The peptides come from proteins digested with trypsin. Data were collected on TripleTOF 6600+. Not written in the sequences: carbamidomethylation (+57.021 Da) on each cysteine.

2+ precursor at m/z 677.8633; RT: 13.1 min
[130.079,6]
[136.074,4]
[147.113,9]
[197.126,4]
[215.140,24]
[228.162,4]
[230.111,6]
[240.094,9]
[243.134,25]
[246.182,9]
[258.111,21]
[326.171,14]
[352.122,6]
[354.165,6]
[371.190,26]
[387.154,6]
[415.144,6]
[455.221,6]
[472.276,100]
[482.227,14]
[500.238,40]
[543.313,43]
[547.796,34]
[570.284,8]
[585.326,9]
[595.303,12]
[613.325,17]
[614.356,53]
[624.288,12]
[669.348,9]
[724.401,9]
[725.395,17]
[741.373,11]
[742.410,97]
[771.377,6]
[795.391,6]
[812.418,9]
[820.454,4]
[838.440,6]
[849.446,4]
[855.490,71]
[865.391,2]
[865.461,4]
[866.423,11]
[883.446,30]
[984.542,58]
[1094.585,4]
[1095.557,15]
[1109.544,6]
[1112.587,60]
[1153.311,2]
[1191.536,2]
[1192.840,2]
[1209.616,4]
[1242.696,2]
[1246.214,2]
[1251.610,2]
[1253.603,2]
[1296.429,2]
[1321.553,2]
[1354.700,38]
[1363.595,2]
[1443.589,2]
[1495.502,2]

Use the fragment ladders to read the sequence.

Neutral mass 1353.712 Da (precursor m/z 677.8633, 2+).

y series read C-terminus first; origin at water plus a proton (19.018):
y1 147.113: +128.095 = K
y2 246.182: +99.069 = V
y4 472.276: +226.094 = a gap consistent with E + P
y5 543.313: +71.037 = A
y6 614.356: +71.043 = A
y7 742.410: +128.054 = Q
y8 855.490: +113.080 = L/I
y9 984.542: +129.052 = E
y10 1112.587: +128.045 = Q
The gap from the last y ion to the whole peptide (MH+) is 242.13, which corresponds to a gap consistent with E + L/I, or K + N

b series, N-terminal end first, starting from the mass of a proton (1.007):
b2 243.134: +242.127 = a gap consistent with E + L/I, or K + N
b3 371.190: +128.056 = Q
b4 500.238: +129.048 = E
b5 613.325: +113.087 = L/I
b6 741.373: +128.048 = Q
b7 812.418: +71.045 = A
b8 883.446: +71.028 = A
b10 1109.544: +226.098 = a gap consistent with E + P
From the last b ion to the whole peptide (MH+, less water): 227.16 = a gap consistent with K + V

So far the sequence reads {242.127}QELQAA{226.098}VK, with masses in place of the unread parts. L = Leu or Ile.

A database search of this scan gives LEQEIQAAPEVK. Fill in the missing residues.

242.127 = LE (calculated 242.127)
226.098 = PE (calculated 226.095)
Its calculated mass is 1353.714 Da, and the precursor gives 1353.712.

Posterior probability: 99%
Identified fragments:
- y1+, 147.113
- a2+, 215.140
- b2+, 243.134
- y2+, 246.182
- EQ internal, 258.111
- PEV internal, 326.171
- b3-NH3+, 354.165
- b3+, 371.190
- EQE internal, 387.154
- y4+, 472.276
- b4-H2O+, 482.227
- b4+, 500.238
- y5+, 543.313
- y10-H2O++, 547.796
- a5+, 585.326
- b5-H2O+, 595.303
- b5+, 613.325
- y6+, 614.356
- prec-NH3++, 669.348
- y7-H2O+, 724.401
- y7-NH3+, 725.395
- b6+, 741.373
- y7+, 742.410
- b7-NH3+, 795.391
- b7+, 812.418
- y8+, 855.490
- b8-NH3+, 866.423
- b8+, 883.446
- y9+, 984.542
- y10-H2O+, 1094.585
- y10-NH3+, 1095.557
- b10+, 1109.544
- y10+, 1112.587